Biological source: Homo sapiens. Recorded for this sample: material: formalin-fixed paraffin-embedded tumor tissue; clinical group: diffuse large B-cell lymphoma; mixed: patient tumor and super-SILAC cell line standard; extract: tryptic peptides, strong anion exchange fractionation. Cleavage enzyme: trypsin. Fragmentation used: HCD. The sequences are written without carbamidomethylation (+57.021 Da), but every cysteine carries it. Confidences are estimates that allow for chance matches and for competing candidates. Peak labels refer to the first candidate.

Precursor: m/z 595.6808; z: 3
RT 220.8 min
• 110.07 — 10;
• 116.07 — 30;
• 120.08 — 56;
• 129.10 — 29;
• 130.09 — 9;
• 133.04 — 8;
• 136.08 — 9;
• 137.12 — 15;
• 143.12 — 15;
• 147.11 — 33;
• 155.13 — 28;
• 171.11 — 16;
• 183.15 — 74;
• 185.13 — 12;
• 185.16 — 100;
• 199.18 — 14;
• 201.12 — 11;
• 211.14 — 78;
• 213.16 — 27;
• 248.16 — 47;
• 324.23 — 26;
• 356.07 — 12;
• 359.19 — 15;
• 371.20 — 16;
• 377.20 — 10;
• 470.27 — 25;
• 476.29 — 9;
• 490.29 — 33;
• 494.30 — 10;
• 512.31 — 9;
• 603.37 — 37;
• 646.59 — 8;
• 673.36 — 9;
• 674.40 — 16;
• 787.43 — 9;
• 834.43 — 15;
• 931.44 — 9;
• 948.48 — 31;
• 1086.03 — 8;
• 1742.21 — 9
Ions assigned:
147.11 → y1
248.16 → y2
377.20 → y3
490.29 → y4
603.37 → y5
674.40 → y6
834.43 → y7
948.48 → y8
213.16 → b2
129.10 → y1-H2O
130.09 → y1-NH3
116.07 → y2-NH3++
359.19 → y3-H2O
931.44 → y8-NH3
673.36 → y12-NH3++
185.16 → a2
183.15 → int(IP-CO)
185.13 → int(AL)
201.12 → int(LS)
211.14 → int(IP)
324.23 → int(IPI)
512.31 → int(PILST)
133.04 → Imm-C(cam)
Putative peptide: VIPILSTLNCALLETK, 0.99
Modified residues: only the fixed ones
Chemical formula: C80H141N19O24S
Error: +4.9 ppm
Share of listed intensity explained: 71%
Bonds covered: 9 of 15
Protein match: Protein TASOR 2 (TASOR2, Q5VWN6)
Observed mass: 1784.021 Da
Residues whose order the peaks leave open: V1-I2, P3-L8